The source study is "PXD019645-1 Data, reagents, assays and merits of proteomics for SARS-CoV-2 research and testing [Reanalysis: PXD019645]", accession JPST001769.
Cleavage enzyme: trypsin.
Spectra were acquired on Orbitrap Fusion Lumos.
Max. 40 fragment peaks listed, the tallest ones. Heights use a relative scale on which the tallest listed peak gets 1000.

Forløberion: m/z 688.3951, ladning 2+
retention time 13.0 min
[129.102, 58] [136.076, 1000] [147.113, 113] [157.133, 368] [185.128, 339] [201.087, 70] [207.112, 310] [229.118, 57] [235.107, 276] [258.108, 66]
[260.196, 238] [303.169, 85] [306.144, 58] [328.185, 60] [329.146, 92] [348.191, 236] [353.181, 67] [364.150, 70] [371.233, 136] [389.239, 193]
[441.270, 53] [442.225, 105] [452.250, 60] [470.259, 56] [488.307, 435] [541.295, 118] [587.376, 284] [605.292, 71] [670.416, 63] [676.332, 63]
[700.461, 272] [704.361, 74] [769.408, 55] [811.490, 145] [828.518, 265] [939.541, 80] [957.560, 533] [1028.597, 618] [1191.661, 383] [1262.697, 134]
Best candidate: LAYAEQLVVELK - firm, 99%
Theoretical neutral mass: 1374.7759 Da | Bonds covered: 11 of 11 | Precursor neutral mass: 1374.776 Da
Explained peaks:
136.076: Imm-Y
1028.597: y9
957.560: y8
488.307: y4
1191.661: y10
157.133: a2
185.128: b2
207.112: AY-CO internal
587.376: y5
235.107: AY internal
700.461: y6
828.518: y7
260.196: y2
348.191: b3
389.239: y3
811.490: y7-NH3
1262.697: y11
147.113: y1
329.146: AEQ internal
939.541: y8-H2O
364.150: YAE internal
201.087: AE internal
258.108: EQ internal
676.332: b6
328.185: VVE internal
306.144: AYA internal
129.102: y1-H2O
229.118: VE internal
470.259: EQLV internal
441.270: LVVE internal